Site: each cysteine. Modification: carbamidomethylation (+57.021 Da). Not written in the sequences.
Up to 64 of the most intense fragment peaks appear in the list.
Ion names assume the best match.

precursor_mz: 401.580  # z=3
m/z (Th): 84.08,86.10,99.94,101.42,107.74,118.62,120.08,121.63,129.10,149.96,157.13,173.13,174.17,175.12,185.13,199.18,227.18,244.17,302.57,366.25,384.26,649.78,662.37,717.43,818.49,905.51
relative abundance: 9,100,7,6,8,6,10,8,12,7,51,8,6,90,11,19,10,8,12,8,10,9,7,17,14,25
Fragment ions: 244.17: y_2 +PK | 717.43: y_6 | 818.49: y_7 +T | 905.51: y_8 +S | 185.13: b_2 +AL | 129.10: y_1-H2O | 157.13: a_2 | 199.18: int LI-CO | 227.18: int LI | 84.08: imm(K-NH3) | 86.10: imm(L/I) | 120.08: imm(F)
Leading candidate: ALISTGFRLPK
Reliability: 99%
Modifications: none; Elemental formula: C56H95N15O14; Backbone bonds with an ion: 5 of 10; Species: Aspergillus brasiliensis; Residues whose order the peaks leave open: A1-L2, G6-L9, P10-K11

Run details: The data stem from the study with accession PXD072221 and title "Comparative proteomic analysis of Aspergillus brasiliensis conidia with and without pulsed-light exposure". The biological material was derived from Aspergillus brasiliensis CBS 101740. Recorded for this sample: strain: CBS 101740; material: conidia; treatment: pulsed light; dose: 1.24 J/cm2. Digest: trypsin. Which instrument? Q Exactive HF.